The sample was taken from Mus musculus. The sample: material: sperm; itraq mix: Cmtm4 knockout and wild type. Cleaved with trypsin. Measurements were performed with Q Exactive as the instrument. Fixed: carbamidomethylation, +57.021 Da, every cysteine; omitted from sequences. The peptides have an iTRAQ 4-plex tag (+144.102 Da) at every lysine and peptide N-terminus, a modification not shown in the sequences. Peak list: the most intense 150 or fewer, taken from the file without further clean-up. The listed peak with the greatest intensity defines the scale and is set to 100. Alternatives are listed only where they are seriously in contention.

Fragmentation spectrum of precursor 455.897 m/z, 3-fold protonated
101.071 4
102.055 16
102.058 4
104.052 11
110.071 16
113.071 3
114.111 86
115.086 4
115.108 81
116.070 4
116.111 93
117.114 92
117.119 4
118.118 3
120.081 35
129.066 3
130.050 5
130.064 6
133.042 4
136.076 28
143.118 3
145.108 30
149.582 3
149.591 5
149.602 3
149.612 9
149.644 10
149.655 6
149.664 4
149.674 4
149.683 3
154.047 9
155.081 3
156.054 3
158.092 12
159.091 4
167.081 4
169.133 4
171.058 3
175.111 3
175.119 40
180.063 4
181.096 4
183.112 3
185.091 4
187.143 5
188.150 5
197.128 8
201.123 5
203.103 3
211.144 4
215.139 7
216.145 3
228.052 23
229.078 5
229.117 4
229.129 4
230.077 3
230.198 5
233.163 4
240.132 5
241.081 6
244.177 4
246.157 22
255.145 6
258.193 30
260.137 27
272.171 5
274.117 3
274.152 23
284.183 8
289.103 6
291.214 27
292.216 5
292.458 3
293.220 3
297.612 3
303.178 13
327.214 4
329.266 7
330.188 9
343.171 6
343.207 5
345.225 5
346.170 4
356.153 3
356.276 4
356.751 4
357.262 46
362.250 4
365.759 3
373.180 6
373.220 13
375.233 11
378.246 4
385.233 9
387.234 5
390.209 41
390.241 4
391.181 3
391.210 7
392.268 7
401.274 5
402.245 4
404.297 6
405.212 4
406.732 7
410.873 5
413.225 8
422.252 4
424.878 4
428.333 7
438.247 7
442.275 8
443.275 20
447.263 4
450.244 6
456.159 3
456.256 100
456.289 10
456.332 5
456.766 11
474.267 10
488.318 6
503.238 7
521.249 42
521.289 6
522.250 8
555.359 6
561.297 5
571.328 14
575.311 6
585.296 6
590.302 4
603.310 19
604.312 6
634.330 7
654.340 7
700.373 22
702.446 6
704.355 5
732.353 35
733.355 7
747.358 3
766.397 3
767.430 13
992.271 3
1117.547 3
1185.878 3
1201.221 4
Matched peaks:
- 116.111: tag reporter
- 117.114: tag reporter
- 114.111: tag reporter
- 115.108: tag reporter
- 521.249: y5
- 390.209: y4
- 175.119: y1
- 732.353: b5
- 145.108: whole tag
- 260.137: b1
- 246.157: y2
- 603.310: b4
- 102.055: imm(E)
- 373.220: b2
- 303.178: y3
- 158.092: y1-NH3
- 104.052: imm(M)
- 474.267: b3
- 522.250: y5 M+1
- 503.238: y5-H2O
- 634.330: y6
- 733.355: b5 M+1
- 391.210: y4 M+1
- 585.296: b4-H2O
- 604.312: b4 M+1
- 373.180: y4-NH3
- 575.311: a4
- 345.225: a2
- 704.355: a5
- 229.129: y2-NH3
- 117.119: tag reporter
- 118.118: tag reporter M+1
Likeliest peptide: DITEEIMSGAR
ID confidence: 99%
Modified residues: only the fixed ones | Elemental formula: C53[13C]3H96N15[15N]O21S | Matched intensity: 45% | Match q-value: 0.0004 | Source protein: Eukaryotic translation initiation factor 4 gamma 1 (Eif4g1, Q6NZJ6) | Position in protein: 198-208 | Order not fixed by the main ion series: none